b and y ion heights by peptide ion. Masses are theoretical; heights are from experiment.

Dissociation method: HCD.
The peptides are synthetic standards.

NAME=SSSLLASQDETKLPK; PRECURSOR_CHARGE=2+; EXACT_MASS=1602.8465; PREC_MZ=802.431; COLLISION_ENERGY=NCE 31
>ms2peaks
147.113[28] <y1>
244.166[100] <y2>
262.103[22] <b3>
357.250[19] <y3>
375.187[44] <b4>
488.271[21] <b5>
559.309[12] <b6>
586.392[10] <y5>
615.340[17] <y11²⁺>
715.398[15] <y13²⁺>
958.520[32] <y8>
1045.552[72] <y9>
1116.589[89] <y10>
1229.674[24] <y11>
1360.695[40] <b13>
END

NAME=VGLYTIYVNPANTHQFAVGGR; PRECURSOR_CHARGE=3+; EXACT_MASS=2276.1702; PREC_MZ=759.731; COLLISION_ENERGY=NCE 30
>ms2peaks
157.097[8] <b2>
175.119[3] <y1>
232.140[1] <y2>
270.181[40] <b3>
289.162[18] <y3>
388.230[10] <y4>
433.245[5] <b4>
436.230[5] <y8²⁺>
459.267[11] <y5>
486.754[1] <y9²⁺>
534.292[6] <b5>
543.776[6] <y10²⁺>
579.294[6] <y11²⁺>
606.336[16] <y6>
627.821[100] <y12²⁺>
647.376[3] <b6>
684.842[63] <y13²⁺>
734.376[56] <y14²⁺>
734.394[56] <y7>
810.440[1] <b7>
815.908[91] <y15²⁺>
871.453[18] <y8>
872.450[40] <y16²⁺>
922.974[32] <y17²⁺>
972.501[12] <y9>
1004.505[14] <y18²⁺>
1086.544[15] <y10>
1089.558[3] <y20²⁺>
1157.581[4] <y11>
1254.634[45] <y12>
1368.677[16] <y13>
1467.745[3] <y14>
1630.808[2] <y15>
END

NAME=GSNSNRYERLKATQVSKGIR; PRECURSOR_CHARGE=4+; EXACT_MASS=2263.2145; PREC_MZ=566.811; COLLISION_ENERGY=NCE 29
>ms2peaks
145.061[5] <b2>
175.119[21] <y1>
237.163[5] <y4²⁺>
280.679[19] <y5²⁺>
288.203[4] <y2>
330.214[10] <y6²⁺>
345.224[44] <y3>
394.243[2] <y7²⁺>
444.767[2] <y8²⁺>
452.953[2] <y12³⁺>
473.319[33] <y4>
493.255[4] <b13³⁺>
532.747[6] <b9²⁺>
535.941[6] <b14³⁺>
560.352[100] <y5>
568.964[8] <b15³⁺>
597.975[6] <b16³⁺>
600.875[4] <y11²⁺>
640.673[9] <b17³⁺>
653.337[7] <b11²⁺>
659.420[29] <y6>
659.680[4] <b18³⁺>
669.380[7] <y17³⁺>
688.855[6] <b12²⁺>
697.375[3] <b19³⁺>
739.379[7] <b13²⁺>
803.408[32] <b14²⁺>
852.942[10] <b15²⁺>
896.458[9] <b16²⁺>
END

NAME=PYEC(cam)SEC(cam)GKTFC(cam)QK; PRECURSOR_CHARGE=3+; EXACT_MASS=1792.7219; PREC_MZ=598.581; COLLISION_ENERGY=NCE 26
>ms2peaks
147.113[7] <y1>
261.123[21] <b2>
275.171[4] <y2>
390.166[7] <b3>
435.202[2] <y3>
514.736[11] <y8²⁺>
550.197[2] <b4>
579.258[2] <y9²⁺>
582.270[5] <y4>
622.774[8] <y10²⁺>
637.229[3] <b5>
683.318[12] <y5>
702.789[31] <y11²⁺>
766.271[4] <b6>
767.310[100] <y12²⁺>
848.842[79] <y13²⁺>
868.435[6] <y7>
1028.465[2] <y8>
END

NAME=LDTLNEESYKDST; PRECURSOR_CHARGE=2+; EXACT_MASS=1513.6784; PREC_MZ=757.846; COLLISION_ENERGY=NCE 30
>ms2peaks
120.066[15] <y1>
207.098[13] <y2>
229.118[73] <b2>
322.124[2] <y3>
330.166[100] <b3>
443.250[8] <b4>
450.219[59] <y4>
536.725[2] <y9²⁺>
557.293[7] <b5>
593.267[1] <y10²⁺>
613.283[25] <y5>
643.791[3] <y11²⁺>
654.801[3] <b11²⁺>
686.336[8] <b6>
698.317[3] <b12²⁺>
700.315[40] <y6>
701.304[8] <y12²⁺>
815.378[2] <b7>
829.357[33] <y7>
902.410[2] <b8>
958.400[26] <y8>
1072.443[58] <y9>
1185.527[15] <y10>
1193.568[1] <b10>
1286.575[13] <y11>
1308.595[6] <b11>
1395.627[2] <b12>
1401.602[7] <y12>
END

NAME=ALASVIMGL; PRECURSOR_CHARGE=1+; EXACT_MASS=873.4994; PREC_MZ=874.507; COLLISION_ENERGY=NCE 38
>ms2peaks
185.128[100] <b2>
189.123[10] <y2>
256.166[31] <b3>
343.198[30] <b4>
442.266[19] <b5>
END

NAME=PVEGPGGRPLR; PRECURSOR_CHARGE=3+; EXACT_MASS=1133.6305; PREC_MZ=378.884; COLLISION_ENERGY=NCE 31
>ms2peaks
175.119[13] <y1>
197.128[10] <b2>
271.182[1] <y4²⁺>
326.171[2] <b3>
376.730[8] <y7²⁺>
383.193[1] <b4>
385.256[10] <y3>
405.241[53] <y8²⁺>
469.762[100] <y9²⁺>
519.296[81] <y10²⁺>
809.474[1] <y8>
END

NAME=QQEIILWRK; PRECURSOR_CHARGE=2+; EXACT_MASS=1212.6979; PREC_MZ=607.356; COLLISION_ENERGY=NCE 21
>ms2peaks
147.113[19] <y1>
257.124[60] <b2>
303.214[21] <y2>
386.167[22] <b3>
489.293[37] <y3>
534.303[69] <b8²⁺>
543.327[17] <y8²⁺>
602.377[92] <y4>
612.335[14] <b5>
715.461[100] <y5>
828.545[53] <y6>
957.588[81] <y7>
END